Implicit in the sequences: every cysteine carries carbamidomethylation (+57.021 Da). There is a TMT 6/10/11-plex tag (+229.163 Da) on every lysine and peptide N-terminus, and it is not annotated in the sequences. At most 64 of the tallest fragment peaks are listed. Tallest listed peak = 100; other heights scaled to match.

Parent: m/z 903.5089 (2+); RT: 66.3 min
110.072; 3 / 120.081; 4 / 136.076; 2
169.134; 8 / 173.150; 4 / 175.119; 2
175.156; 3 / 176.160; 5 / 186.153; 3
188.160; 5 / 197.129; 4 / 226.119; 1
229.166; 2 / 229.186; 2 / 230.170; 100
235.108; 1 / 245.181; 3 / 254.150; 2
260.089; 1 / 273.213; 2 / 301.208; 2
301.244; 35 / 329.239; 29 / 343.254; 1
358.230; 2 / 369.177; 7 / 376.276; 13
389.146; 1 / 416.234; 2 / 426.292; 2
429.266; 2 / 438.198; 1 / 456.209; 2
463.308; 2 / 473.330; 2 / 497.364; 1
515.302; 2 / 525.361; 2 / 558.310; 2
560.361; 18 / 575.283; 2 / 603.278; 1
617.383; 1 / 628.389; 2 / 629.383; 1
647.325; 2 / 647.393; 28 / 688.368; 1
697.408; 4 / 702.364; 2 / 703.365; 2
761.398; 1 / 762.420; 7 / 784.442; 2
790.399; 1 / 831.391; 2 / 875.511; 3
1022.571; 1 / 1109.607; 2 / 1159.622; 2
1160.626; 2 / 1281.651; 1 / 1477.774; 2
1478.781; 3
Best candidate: VPVGDSFLDSPSK [0.99]
Molecular formula: C76[13C]8H134N16[15N]2O25
Theoretical neutral mass: 1804.9977 Da
Protein match: Supervillin (Svil, Q8K4L3)
Order not fixed by the main ion series: G4-D5
Fragment ions: whole tag at 230.170; a1 at 301.244; b1 at 329.239; y4 at 647.393; y3 at 560.361; y1 at 376.276; internal PV-CO at 169.134; y5 at 762.420; internal PVGD at 369.177; Imm-F at 120.081; b5 at 697.408; internal PV at 197.129; y6 at 875.511; y12 13C at 1478.781; y2 at 463.308; y12 at 1477.774; y8 at 1109.607; internal PVG at 254.150; b9 13C at 1160.626; b2 at 426.292; b3 at 525.361; b9 at 1159.622; internal PVGDS at 456.209; b6 at 784.442; y10 at 1281.651; internal SF at 235.108; internal PVGDSF at 603.278; y7 at 1022.571; y4-H2O at 629.383; a3 at 497.364; internal GDS at 260.089

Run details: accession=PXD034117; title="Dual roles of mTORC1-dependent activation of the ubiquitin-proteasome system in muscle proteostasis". Source species: Mus musculus. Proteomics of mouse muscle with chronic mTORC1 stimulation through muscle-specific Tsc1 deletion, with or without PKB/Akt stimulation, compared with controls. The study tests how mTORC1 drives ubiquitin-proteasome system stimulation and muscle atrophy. Recorded for this sample: material: skeletal muscle. Protein digestion was performed with trypsin. The mass spectrometer used for acquisition was Q Exactive HF.